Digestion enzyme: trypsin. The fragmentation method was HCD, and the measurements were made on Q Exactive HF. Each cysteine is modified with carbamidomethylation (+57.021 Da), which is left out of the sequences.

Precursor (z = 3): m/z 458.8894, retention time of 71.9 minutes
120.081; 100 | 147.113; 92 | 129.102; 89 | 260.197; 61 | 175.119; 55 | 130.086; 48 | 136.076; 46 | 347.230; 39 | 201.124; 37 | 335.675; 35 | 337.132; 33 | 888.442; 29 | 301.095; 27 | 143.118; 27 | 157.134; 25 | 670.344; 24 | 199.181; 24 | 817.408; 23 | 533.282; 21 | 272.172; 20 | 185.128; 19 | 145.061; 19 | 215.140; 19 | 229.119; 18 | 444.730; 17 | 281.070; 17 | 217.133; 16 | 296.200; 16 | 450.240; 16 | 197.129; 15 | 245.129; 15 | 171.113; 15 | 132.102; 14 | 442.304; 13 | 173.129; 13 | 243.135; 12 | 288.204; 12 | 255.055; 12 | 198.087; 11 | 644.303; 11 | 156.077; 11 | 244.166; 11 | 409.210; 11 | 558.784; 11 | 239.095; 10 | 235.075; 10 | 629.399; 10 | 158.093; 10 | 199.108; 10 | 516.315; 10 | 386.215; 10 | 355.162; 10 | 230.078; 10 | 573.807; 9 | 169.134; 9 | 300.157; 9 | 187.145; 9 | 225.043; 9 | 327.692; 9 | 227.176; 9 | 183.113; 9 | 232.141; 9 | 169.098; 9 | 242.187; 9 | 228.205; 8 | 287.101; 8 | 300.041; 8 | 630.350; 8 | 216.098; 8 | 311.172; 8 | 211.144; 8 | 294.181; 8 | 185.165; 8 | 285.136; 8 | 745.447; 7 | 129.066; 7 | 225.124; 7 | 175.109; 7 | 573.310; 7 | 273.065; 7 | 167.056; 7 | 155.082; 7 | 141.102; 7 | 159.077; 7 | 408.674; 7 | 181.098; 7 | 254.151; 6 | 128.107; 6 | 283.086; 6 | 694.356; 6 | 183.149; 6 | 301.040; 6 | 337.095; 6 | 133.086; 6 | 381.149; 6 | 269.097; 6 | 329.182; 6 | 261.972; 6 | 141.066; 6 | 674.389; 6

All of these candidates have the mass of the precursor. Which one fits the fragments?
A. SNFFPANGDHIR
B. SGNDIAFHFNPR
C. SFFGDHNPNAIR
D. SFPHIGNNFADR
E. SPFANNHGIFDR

Chosen: B (SGNDIAFHFNPR).

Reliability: confident, 99%
Peak assignments:
| m/z | ion |
|---|---|
| 120.081 | immonium F |
| 145.061 | b2 |
| 158.093 | y1-17 |
| 175.119 | y1 |
| 272.172 | y2 |
| 287.101 | GND internal |
| 300.157 | DIA internal |
| 335.675 | y5(2+) |
| 386.215 | y3 |
| 409.210 | y6(2+) |
| 444.730 | y7(2+) |
| 533.282 | y4 |
| 558.784 | y9(2+) |
| 670.344 | y5 |
| 817.408 | y6 |
| 888.442 | y7 |